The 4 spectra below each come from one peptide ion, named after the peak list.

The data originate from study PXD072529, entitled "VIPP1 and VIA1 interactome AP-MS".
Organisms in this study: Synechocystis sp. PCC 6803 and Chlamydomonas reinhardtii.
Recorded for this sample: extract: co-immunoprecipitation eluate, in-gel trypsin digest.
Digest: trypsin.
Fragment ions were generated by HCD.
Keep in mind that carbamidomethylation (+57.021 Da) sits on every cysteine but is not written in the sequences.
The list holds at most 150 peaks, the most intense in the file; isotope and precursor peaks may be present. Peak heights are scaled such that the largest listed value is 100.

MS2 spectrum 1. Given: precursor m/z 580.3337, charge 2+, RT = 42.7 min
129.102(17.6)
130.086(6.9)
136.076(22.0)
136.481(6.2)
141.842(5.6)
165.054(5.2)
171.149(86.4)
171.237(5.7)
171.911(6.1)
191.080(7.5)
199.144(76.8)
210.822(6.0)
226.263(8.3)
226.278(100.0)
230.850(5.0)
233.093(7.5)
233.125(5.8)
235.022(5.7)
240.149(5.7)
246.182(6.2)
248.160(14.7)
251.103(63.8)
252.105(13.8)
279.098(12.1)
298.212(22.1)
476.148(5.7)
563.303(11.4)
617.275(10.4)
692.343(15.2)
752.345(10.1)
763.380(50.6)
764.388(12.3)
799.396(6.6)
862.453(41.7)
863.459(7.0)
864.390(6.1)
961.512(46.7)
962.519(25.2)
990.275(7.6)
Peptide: VVVVAETSEVK, 0.99
Explained intensity: 55%; Organism: Chlamydomonas reinhardtii
Fragment matches: y2 = 246.182; y5 = 563.303; y6 = 692.343; y7 = 763.380; y8 = 862.453; y9 = 961.512; b2 = 199.144; b3 = 298.212; y1-H2O = 129.102; y1-NH3 = 130.086; a2 = 171.149; y7 iso1 = 764.388; y8 iso1 = 863.459; y9 iso1 = 962.519

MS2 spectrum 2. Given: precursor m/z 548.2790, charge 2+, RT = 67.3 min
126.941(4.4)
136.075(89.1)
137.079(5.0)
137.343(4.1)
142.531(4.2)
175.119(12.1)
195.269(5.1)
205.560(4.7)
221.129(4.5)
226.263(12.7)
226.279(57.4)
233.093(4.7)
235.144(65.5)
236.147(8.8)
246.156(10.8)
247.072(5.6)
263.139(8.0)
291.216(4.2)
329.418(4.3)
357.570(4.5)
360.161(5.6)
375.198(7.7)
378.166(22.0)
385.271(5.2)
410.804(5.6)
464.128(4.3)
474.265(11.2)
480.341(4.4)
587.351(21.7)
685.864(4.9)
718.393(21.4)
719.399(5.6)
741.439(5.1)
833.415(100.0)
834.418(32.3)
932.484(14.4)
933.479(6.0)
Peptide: YVDMLVEAR, 0.99
Explained intensity: 75%
Fragment matches: y1 = 175.119; y2 = 246.156; y3 = 375.198; y4 = 474.265; y5 = 587.351; y6 = 718.393; y7 = 833.415; y8 = 932.484; b2 = 263.139; b3 = 378.166; a2 = 235.144; internal DM = 247.072; internal DML = 360.161; Imm-Y = 136.075; Imm-Y iso1 = 137.079; a2 iso1 = 236.147; y6 iso1 = 719.399; y7 iso1 = 834.418

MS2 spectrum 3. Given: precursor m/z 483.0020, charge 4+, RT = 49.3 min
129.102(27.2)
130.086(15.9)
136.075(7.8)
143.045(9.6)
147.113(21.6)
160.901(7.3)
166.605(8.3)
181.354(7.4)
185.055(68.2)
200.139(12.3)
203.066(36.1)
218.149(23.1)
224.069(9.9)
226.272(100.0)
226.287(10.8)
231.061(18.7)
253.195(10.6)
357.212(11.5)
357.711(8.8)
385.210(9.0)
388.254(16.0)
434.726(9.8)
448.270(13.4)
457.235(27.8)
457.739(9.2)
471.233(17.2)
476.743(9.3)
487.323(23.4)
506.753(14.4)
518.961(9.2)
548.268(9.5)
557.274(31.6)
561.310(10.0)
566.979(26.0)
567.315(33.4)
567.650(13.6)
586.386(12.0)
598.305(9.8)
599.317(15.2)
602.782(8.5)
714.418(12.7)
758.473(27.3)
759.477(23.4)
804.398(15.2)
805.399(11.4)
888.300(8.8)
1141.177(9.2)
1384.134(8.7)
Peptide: DDGSSVRPYGHATVVGLAK, 0.99
Explained intensity: 43%; Organism: Chlamydomonas reinhardtii
Fragment matches: y1 = 147.113; y2 = 218.149; y4 = 388.254; y5 = 487.323; y6 = 586.386; y8 = 758.473; y9(2+) = 448.270; y15(3+) = 518.961; y17(3+) = 566.979; b2 = 231.061; y1-H2O = 129.102; y1-NH3 = 130.086; y2-H2O = 200.139; a2 = 203.066; internal TVVG = 357.212; Imm-Y = 136.075; y17(3+) iso1 = 567.315; y17(3+) iso2 = 567.650; y8 iso1 = 759.477

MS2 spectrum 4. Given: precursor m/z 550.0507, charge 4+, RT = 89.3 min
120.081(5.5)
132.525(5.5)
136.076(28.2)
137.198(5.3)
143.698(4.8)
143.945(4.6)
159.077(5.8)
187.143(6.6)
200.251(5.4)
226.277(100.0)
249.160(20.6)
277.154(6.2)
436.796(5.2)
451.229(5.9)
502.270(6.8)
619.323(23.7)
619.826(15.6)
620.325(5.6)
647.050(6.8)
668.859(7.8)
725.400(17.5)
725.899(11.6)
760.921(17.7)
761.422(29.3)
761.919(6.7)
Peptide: YLADTLALVPHLARPDFER, 0.90
Explained intensity: 58%; Organism: Chlamydomonas reinhardtii
Fragment matches: y3 = 451.229; y8(2+) = 502.270; y10(2+) = 619.323; y11(2+) = 668.859; y12(2+) = 725.400; y13(2+) = 760.921; b2 = 277.154; a2 = 249.160; Imm-F = 120.081; Imm-Y = 136.076; y10(2+) iso1 = 619.826; y10(2+) iso2 = 620.325; y12(2+) iso1 = 725.899; y13(2+) iso1 = 761.422; y13(2+) iso2 = 761.919